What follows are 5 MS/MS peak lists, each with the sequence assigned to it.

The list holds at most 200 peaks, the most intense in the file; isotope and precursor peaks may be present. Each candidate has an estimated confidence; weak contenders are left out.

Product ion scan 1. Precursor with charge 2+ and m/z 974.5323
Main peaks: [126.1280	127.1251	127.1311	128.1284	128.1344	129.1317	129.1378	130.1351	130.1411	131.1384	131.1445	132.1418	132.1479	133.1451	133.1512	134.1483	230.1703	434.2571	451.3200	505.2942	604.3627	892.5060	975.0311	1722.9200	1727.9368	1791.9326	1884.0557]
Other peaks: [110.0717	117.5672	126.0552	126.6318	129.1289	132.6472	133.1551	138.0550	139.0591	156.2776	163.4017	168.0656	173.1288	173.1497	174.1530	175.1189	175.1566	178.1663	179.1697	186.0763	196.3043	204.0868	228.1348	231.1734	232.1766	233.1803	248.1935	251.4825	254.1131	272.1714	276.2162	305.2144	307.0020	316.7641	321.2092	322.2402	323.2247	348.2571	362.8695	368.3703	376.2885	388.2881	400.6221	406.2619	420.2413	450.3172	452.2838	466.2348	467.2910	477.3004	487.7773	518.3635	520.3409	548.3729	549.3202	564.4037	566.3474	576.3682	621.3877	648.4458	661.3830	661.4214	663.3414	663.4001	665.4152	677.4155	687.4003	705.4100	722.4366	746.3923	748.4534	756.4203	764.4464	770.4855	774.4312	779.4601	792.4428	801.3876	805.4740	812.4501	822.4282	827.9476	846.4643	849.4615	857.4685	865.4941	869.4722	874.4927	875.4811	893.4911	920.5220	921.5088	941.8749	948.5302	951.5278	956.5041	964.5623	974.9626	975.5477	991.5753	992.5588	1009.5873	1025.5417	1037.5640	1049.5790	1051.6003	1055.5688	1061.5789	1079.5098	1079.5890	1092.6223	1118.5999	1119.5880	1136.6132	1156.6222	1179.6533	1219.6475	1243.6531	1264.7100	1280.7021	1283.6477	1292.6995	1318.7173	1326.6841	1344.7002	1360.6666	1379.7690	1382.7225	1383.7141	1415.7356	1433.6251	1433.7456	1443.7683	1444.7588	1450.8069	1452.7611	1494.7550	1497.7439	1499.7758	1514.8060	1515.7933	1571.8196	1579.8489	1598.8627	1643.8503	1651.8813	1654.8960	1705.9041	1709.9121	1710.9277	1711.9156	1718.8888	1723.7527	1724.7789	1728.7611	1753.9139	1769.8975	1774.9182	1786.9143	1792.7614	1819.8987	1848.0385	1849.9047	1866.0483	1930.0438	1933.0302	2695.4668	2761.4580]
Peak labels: 451.32 y1 +K[TMTpro]; 566.35 y2 +D; 665.42 y3 +V; 812.45 y4 +M[Oxidation]; 869.47 y5 +G; 956.50 y6 +S; 1055.57 y7 +V; 1156.62 y8 +T; 1243.65 y9 +S; 1344.70 y10 +T; 1443.77 y11 +V; 1514.81 y12 +A; 434.26 b1 +[TMTpro]-E; 505.29 b2 +A; 604.36 b3 +V; 705.41 b4 +T; 792.44 b5 +S; 893.49 b6 +T; 992.56 b7 +V; 1079.59 b8 +S; 1136.61 b9 +G; 1283.65 b10 +M[Oxidation]; 1382.72 b11 +V; 1497.74 b12 +D; 549.32 y2-NH3; 748.45 y4-CH4SO; 805.47 y5-CH4SO; 892.51 y6-CH4SO; 991.58 y7-CH4SO; 1037.56 y7-H2O; 1092.62 y8-CH4SO; 1179.65 y9-CH4SO; 1280.70 y10-CH4SO; 1326.68 y10-H2O; 1379.77 y11-CH4SO; 1450.81 y12-CH4SO; 687.40 b4-H2O; 774.43 b5-H2O; 875.48 b6-H2O; 1061.58 b8-H2O; 1118.60 b9-H2O; 1219.65 b10-CH4SO; 1318.72 b11-CH4SO; 1433.75 b12-CH4SO; 406.26 a1; 477.30 a2; 576.37 a3; 677.42 a4; 764.45 a5; 865.49 a6; 964.56 a7; 1051.60 a8; 305.21 intact tag; 126.13 tag reporter; 127.13 tag reporter; 127.13 tag reporter; 128.13 tag reporter; 128.13 tag reporter; 129.13 tag reporter; 129.13 tag reporter; 129.14 tag reporter; 130.14 tag reporter; 130.14 tag reporter; 131.14 tag reporter; 131.14 tag reporter; 132.14 tag reporter; 132.15 tag reporter; 133.15 tag reporter; 133.15 tag reporter; 133.16 tag reporter; 134.15 tag reporter; 1383.71 b11 M+1
Likeliest peptide: [TMTpro]-EAVTSTVSGM[Oxidation]VDK[TMTpro]
Est. probability: 0.99
Alternative assignments: none in contention
Elemental formula: C70[13C]14H144N16[15N]4O29S
Precursor error: +1.1 ppm
Explained intensity: 69%
Cleavages seen: 12 of 12
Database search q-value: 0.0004
Measured neutral mass: 1947.050 Da

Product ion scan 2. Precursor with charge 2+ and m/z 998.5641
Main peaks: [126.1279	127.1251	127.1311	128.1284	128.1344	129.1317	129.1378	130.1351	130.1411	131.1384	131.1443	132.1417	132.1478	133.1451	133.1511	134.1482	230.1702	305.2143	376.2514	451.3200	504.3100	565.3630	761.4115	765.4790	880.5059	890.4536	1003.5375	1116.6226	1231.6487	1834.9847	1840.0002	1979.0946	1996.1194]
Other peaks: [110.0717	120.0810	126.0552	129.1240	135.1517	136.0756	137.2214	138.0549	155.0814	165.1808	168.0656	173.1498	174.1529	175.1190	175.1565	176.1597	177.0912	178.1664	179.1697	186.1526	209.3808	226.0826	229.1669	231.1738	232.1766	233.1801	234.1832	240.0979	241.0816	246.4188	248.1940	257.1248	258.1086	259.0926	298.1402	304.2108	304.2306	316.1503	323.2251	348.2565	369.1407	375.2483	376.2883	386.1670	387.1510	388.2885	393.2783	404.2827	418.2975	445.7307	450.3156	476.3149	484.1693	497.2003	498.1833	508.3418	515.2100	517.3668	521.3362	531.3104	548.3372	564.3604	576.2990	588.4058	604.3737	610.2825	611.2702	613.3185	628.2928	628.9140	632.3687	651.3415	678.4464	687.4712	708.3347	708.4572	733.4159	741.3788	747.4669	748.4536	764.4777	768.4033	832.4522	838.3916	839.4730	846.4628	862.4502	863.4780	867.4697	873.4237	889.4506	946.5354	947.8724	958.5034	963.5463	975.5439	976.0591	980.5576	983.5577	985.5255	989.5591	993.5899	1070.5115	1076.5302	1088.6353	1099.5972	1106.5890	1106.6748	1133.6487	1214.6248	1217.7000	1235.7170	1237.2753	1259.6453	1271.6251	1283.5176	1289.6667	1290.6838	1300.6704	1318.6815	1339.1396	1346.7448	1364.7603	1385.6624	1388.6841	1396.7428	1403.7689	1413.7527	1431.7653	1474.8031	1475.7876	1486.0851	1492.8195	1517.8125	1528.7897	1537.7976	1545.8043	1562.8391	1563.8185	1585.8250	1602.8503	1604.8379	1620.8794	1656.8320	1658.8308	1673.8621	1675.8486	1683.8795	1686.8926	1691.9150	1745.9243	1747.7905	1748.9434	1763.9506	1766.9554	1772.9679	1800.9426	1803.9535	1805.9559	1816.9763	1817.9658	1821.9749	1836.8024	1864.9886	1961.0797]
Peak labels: 451.32 y1 +K[TMTpro]; 565.36 y2 +N; 678.45 y3 +I; 765.48 y4 +S; 880.51 y5 +D; 993.59 y6 +L; 1106.67 y7 +L; 1235.72 y8 +E; 1364.76 y9 +E; 1492.82 y10 +Q; 1620.88 y11 +Q; 376.25 b1 +[TMTpro]-A; 504.31 b2 +Q; 632.37 b3 +Q; 761.41 b4 +E; 890.45 b5 +E; 1003.54 b6 +L; 1116.62 b7 +L; 1231.65 b8 +D; 1318.68 b9 +S; 1431.77 b10 +I; 1545.80 b11 +N; 548.34 y2-NH3; 747.47 y4-H2O; 748.45 y4-NH3; 863.48 y5-NH3; 1217.70 y8-H2O; 1346.74 y9-H2O; 1474.80 y10-H2O; 1475.79 y10-NH3; 873.42 b5-NH3; 985.53 b6-H2O; 1099.60 b7-NH3; 1214.62 b8-NH3; 1300.67 b9-H2O; 1413.75 b10-H2O; 1528.79 b11-NH3; 348.26 a1; 476.31 a2; 604.37 a3; 733.42 a4; 975.54 a6; 1290.68 a9; 1403.77 a10; 1517.81 a11; 989.56 precursor-H2O++; 1996.12 precursor; 240.10 internal-QE-H2O; 241.08 internal-EE-H2O; 257.12 internal-QQ; 258.11 internal-QE; 259.09 internal-EE; 298.14 internal-LDS-H2O; 316.15 internal-LDS; 369.14 internal-QEE-H2O; 386.17 internal-QQE; 387.15 internal-QEE; 515.21 internal-QQEE; 305.21 intact tag; 126.13 tag reporter; 127.13 tag reporter; 127.13 tag reporter; 128.13 tag reporter; 128.13 tag reporter; 129.12 tag reporter; 129.13 tag reporter; 129.14 tag reporter; 130.14 tag reporter; 130.14 tag reporter; 131.14 tag reporter; 131.14 tag reporter; 132.14 tag reporter; 132.15 tag reporter; 133.15 tag reporter; 133.15 tag reporter; 134.15 tag reporter; 135.15 tag reporter
Likeliest peptide: [TMTpro]-AQQEELLDSINK[TMTpro]
Est. probability: 0.99
Alternative assignments: none in contention
Elemental formula: C74[13C]14H148N18[15N]4O29
Precursor error: +0.1 ppm
Explained intensity: 82%
Cleavages seen: 11 of 11
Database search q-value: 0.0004
Measured neutral mass: 1995.114 Da

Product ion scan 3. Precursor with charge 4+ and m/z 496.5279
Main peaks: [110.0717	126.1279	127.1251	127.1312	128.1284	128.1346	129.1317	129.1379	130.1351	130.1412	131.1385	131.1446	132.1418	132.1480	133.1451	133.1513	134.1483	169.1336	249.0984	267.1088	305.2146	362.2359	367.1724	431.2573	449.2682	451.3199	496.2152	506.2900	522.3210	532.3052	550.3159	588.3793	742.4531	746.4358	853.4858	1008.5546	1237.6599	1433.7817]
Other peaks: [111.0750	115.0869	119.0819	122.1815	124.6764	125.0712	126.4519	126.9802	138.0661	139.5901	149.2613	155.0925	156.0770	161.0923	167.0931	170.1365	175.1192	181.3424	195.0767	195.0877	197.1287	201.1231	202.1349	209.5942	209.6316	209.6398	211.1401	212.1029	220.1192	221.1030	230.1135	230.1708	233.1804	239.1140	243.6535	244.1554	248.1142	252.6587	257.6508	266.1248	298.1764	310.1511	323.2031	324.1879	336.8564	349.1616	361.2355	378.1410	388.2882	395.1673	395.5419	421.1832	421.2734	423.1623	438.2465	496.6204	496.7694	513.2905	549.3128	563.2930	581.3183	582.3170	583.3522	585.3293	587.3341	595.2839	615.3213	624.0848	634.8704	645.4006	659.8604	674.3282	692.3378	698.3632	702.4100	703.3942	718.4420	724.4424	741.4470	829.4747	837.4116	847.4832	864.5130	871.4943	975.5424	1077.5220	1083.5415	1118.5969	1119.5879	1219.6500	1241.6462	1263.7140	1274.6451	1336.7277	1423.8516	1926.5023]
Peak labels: 451.32 y1 +K[TMTpro]; 588.38 y2 +H; 645.40 y3 +G; 323.20 y3++; 742.45 y4 +P; 871.49 y5 +E; 1008.55 y6 +H; 336.86 y6+++; 1237.66 y8 +TQ; 1336.73 y9 +V; 1433.78 y10 +P; 362.24 b1 +[TMTpro]-G; 449.27 b2 +S; 550.32 b3 +T; 746.44 b5 +PV; 847.48 b6 +T; 975.54 b7 +Q; 1241.65 b9 +HE; 698.36 b11++ +PG; 724.44 y4-H2O; 853.49 y5-H2O; 1118.60 y7-H2O; 1119.59 y7-NH3; 1219.65 y8-H2O; 659.86 y9-H2O++; 431.26 b2-H2O; 532.31 b3-H2O; 829.47 b6-H2O; 421.27 a2; 522.32 a3; 718.44 a5; 167.09 internal-GH-CO; 169.13 internal-PV-CO; 195.09 internal-GH; 197.13 internal-PV; 201.12 internal-VT; 212.10 internal-TQ-H2O; 230.11 internal-TQ; 239.11 internal-HE-CO; 249.10 internal-HE-H2O; 266.12 internal-QH; 267.11 internal-HE; 298.18 internal-TPV; 349.16 internal-TQH-H2O; 367.17 internal-TQH; 395.17 internal-QHE; 421.18 internal-HEPG; 496.22 internal-TQHE; 563.29 internal-PVTQH; 692.34 internal-PVTQHE; 110.07 imm H; 305.21 intact tag; 126.13 tag reporter; 127.13 tag reporter; 127.13 tag reporter; 128.13 tag reporter; 128.13 tag reporter; 129.13 tag reporter; 129.14 tag reporter; 130.14 tag reporter; 130.14 tag reporter; 131.14 tag reporter; 131.14 tag reporter; 132.14 tag reporter; 132.15 tag reporter; 133.15 tag reporter; 133.15 tag reporter; 134.15 tag reporter; 111.08 imm H M+1; 170.14 internal-PV-CO M+1
Likeliest peptide: [TMTpro]-GSTPVTQHEPGHK[TMTpro]
Est. probability: 0.99
Alternative assignments: none in contention
Elemental formula: C74[13C]14H141N21[15N]4O26
Precursor error: -0.3 ppm
Explained intensity: 86%
Cleavages seen: 12 of 12
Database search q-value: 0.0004
Measured neutral mass: 1982.082 Da

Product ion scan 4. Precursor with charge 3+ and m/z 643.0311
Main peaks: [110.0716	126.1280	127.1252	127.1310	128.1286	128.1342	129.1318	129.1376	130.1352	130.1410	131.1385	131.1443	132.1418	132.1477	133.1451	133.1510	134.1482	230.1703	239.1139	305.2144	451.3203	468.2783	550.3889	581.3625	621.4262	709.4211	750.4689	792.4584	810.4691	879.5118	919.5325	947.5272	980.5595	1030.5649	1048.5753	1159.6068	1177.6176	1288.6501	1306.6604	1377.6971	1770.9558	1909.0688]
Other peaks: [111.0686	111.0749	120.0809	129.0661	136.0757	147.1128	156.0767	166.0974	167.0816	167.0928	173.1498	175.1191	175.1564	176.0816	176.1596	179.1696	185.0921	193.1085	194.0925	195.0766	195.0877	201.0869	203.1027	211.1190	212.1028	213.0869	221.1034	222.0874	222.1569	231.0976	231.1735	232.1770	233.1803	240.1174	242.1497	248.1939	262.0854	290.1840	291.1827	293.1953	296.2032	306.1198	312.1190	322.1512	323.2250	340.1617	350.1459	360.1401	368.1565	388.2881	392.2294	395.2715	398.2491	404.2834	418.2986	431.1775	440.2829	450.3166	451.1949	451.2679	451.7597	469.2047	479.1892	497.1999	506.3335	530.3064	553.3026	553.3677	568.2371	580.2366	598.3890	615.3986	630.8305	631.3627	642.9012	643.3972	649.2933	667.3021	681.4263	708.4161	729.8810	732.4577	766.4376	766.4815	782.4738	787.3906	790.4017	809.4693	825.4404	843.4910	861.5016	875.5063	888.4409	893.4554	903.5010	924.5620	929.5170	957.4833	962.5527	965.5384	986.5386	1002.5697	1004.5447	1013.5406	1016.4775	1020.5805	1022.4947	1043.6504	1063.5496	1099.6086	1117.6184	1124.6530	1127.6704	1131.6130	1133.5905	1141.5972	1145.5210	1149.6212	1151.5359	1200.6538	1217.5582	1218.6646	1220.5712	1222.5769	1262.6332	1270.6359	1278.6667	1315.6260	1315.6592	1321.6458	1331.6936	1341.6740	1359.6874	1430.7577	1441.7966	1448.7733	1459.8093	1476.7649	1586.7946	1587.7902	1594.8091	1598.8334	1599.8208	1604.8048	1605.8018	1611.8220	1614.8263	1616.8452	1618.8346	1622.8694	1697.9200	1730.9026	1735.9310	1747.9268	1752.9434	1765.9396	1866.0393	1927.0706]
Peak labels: 451.32 y1 +K[TMTpro]; 550.39 y2 +V; 621.43 y3 +A; 750.47 y4 +E; 879.51 y5 +E; 980.56 y6 +T; 1117.62 y7 +H; 1218.66 y8 +T; 1459.81 y10 +LQ; 468.28 b1 +[TMTpro]-Y; 581.36 b2 +L; 709.42 b3 +Q; 810.47 b4 +T; 947.53 b5 +H; 1048.58 b6 +T; 1177.62 b7 +E; 1306.66 b8 +E; 1377.70 b9 +A; 1476.76 b10 +V; 732.46 y4-H2O; 861.50 y5-H2O; 962.55 y6-H2O; 1099.61 y7-H2O; 1200.65 y8-H2O; 1441.80 y10-H2O; 792.46 b4-H2O; 929.52 b5-H2O; 1030.56 b6-H2O; 1159.61 b7-H2O; 1288.65 b8-H2O; 1359.69 b9-H2O; 729.88 b10-H2O++; 440.28 a1; 553.37 a2; 681.43 a3; 782.47 a4; 919.53 a5; 1020.58 a6; 1149.62 a7; 1278.67 a8; 1448.77 a10; 1927.07 precursor; 201.09 internal-EA; 203.10 internal-TE-CO; 211.12 internal-TH-CO; 213.09 internal-TE-H2O; 221.10 internal-TH-H2O; 231.10 internal-TE; 239.11 internal-TH; 242.15 internal-LQ; 322.15 internal-THT-H2O; 340.16 internal-THT; 350.15 internal-HTE-H2O; 360.14 internal-TEE; 368.16 internal-HTE; 431.18 internal-TEEA; 469.20 internal-THTE; 497.20 internal-HTEE; 110.07 imm H; 136.08 imm Y; 305.21 intact tag; 126.13 tag reporter; 127.13 tag reporter; 127.13 tag reporter; 128.13 tag reporter; 128.13 tag reporter; 129.13 tag reporter; 129.14 tag reporter; 130.14 tag reporter; 130.14 tag reporter; 131.14 tag reporter; 131.14 tag reporter; 132.14 tag reporter; 132.15 tag reporter; 133.15 tag reporter; 133.15 tag reporter; 134.15 tag reporter; 111.07 imm H M+1; 240.12 internal-TH M+1
Likeliest peptide: [TMTpro]-YLQTHTEEAVK[TMTpro]
Est. probability: 0.99
Alternative assignments: none in contention
Elemental formula: C74[13C]14H141N17[15N]4O26
Precursor error: +0.4 ppm
Explained intensity: 85%
Cleavages seen: 10 of 10
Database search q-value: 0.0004
Measured neutral mass: 1926.071 Da

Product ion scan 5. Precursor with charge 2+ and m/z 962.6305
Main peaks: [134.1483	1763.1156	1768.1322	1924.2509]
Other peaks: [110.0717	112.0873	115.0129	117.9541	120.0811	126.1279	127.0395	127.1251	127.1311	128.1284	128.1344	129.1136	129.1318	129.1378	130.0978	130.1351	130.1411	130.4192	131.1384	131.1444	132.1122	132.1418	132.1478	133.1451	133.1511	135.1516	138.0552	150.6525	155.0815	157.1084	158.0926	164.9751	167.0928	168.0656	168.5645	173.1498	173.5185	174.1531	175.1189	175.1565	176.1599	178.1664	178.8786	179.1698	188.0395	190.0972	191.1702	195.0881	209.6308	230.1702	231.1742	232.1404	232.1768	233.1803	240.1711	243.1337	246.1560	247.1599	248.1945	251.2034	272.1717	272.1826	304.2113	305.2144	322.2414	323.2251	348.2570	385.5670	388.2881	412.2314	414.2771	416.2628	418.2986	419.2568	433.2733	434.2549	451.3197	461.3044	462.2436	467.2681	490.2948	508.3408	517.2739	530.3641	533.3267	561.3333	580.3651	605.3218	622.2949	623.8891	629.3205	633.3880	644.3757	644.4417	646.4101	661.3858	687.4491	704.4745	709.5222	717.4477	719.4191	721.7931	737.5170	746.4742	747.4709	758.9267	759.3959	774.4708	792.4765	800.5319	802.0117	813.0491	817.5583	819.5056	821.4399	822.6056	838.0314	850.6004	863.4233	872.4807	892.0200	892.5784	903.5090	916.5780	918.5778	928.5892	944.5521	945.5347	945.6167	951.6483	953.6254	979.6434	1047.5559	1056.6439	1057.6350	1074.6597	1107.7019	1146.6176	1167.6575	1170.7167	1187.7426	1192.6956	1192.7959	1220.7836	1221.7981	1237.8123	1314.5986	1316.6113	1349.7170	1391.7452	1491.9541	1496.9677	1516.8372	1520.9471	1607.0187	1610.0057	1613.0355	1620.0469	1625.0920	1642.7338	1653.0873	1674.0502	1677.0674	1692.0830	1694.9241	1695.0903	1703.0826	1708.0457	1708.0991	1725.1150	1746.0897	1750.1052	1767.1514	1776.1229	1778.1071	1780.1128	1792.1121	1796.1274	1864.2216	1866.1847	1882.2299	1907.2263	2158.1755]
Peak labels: 175.12 y1 +R; 272.17 y2 +P; 704.47 y3 +K[TMTpro]; 817.56 y4 +L; 945.62 y5 +Q; 1074.66 y6 +E; 1187.74 y7 +L; 737.52 b1 +[TMTpro]-K[TMTpro]; 850.60 b2 +L; 979.64 b3 +E; 1107.70 b4 +Q; 1220.78 b5 +L; 1653.09 b6 +K[TMTpro]; 157.11 y1-H2O; 158.09 y1-NH3; 687.45 y3-NH3; 800.53 y4-NH3; 928.59 y5-NH3; 1056.64 y6-H2O; 1170.72 y7-NH3; 709.52 a1; 822.61 a2; 951.65 a3; 1192.80 a5; 1625.09 a6; 953.63 precursor-H2O++; 1924.25 precursor; 112.09 imm R-NH3; 129.11 imm R; 305.21 intact tag; 126.13 tag reporter; 127.13 tag reporter; 127.13 tag reporter; 128.13 tag reporter; 128.13 tag reporter; 129.13 tag reporter; 129.14 tag reporter; 130.14 tag reporter; 130.14 tag reporter; 131.14 tag reporter; 131.14 tag reporter; 132.14 tag reporter; 132.15 tag reporter; 133.15 tag reporter; 133.15 tag reporter; 134.15 tag reporter; 135.15 tag reporter
Likeliest peptide: [TMTpro]-K[TMTpro]LEQLK[TMTpro]PR
Est. probability: 0.90
Alternative assignments: none in contention
Elemental formula: C69[13C]21H157N17[15N]6O21
Precursor error: +0.7 ppm
Explained intensity: 69%
Cleavages seen: 7 of 7
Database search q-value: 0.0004
Measured neutral mass: 1923.246 Da

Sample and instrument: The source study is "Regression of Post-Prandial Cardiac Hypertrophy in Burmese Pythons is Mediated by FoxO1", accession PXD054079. The sample comes from Python bivittatus. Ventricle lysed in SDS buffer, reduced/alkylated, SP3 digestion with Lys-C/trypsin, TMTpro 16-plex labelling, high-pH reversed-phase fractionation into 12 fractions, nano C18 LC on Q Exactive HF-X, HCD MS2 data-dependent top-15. The peptides result from digestion with trypsin. Tandem mass spectra were obtained on Q Exactive HF-X. Processing: isotope clusters collapsed and converted to charge 1; other peaks left as measured.